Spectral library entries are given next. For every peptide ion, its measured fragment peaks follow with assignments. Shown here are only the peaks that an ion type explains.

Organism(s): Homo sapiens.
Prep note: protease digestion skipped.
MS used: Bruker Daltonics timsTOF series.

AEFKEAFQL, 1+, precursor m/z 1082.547
329.1840 (4%) int(KEA)
405.2070 (5%) int(EFK)
458.2340 (7%) b4-H2O+
476.2430 (40%) b4+
587.2810 (36%) b5-H2O+
605.2890 (66%) b5+
648.3280 (7%) a6+
658.3110 (8%) b6-H2O+
676.3240 (100%) b6+
735.3970 (25%) y6+
795.4000 (20%) a7+
805.3800 (9%) b7-H2O+
823.3930 (90%) b7+
864.4550 (8%) y7-H2O+
882.4650 (33%) y7+
923.4600 (10%) a8+
934.4230 (8%) b8-NH3+
951.4460 (86%) b8+
1064.5420 (11%) precursor-H2O+
1065.5210 (45%) precursor-NH3+
Reliability: very strong, 99%

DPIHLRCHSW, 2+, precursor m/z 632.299
463.2470 (10%) b4+
623.3090 (19%) precursor-H2O++
688.3010 (14%) y5+
801.3710 (17%) y6+
938.4410 (31%) y7+
1051.5110 (13%) y8+
1148.5690 (55%) y9+
1263.5930 (100%) precursor+
Reliability: very strong, 99%

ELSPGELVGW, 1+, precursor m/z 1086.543
284.1230 (8%) int(PGE)
342.1960 (5%) int(ELV)
397.2020 (19%) int(PGEL)
466.2260 (8%) b5-H2O+
484.2340 (12%) b5+
496.2690 (19%) int(PGELV)
553.2950 (9%) int(PGELVG)
595.2700 (11%) b6-H2O+
613.2770 (12%) b6+
698.3700 (6%) a7+
708.3520 (26%) b7-H2O+
726.3640 (30%) b7+
757.3840 (100%) y7+
797.4300 (11%) a8+
807.4160 (20%) b8-H2O+
825.4310 (51%) b8+
844.4140 (29%) y8+
864.4360 (6%) b9-H2O+
882.4530 (16%) b9+
Reliability: very strong, 99%